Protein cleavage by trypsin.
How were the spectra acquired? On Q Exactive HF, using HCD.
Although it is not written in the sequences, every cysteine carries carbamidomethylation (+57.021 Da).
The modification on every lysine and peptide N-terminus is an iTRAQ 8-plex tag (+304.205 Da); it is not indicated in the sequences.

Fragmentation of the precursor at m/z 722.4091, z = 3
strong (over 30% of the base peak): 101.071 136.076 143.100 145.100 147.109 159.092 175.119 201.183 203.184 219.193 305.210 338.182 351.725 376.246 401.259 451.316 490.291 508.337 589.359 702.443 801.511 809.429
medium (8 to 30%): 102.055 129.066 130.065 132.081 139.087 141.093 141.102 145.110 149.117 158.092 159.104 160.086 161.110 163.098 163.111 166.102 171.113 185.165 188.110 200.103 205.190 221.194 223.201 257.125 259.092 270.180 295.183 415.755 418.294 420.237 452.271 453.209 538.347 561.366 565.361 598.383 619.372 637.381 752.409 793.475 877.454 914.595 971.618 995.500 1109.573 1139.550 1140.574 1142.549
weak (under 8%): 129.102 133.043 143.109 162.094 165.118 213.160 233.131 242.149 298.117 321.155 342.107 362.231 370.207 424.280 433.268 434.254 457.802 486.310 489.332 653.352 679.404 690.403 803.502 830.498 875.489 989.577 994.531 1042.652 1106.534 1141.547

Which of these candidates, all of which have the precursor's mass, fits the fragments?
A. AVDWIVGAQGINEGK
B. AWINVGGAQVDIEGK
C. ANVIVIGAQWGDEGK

Option C. b and y ion matches: 4 for A, 4 for B and 14 for C.

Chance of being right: 99%
Annotation: y1 at 451.316, y2 at 508.337, y3 at 637.381, y4 at 752.409, y5 at 809.429, y6 at 995.500, b1 at 376.246, b2 at 490.291, b3 at 589.359, b4 at 702.443, b5 at 801.511, b6 at 914.595, b7 at 971.618, b8 at 1042.652, y3-18 at 619.372, y7-17 at 1106.534, a3 at 561.366, int(IGA) at 242.149, int(GAQ) at 257.125, int(VIG) at 270.180, int(IGAQ) at 370.207, imm. Q at 101.071, imm. E at 102.055, imm. W at 159.092, cleaved tag at 305.210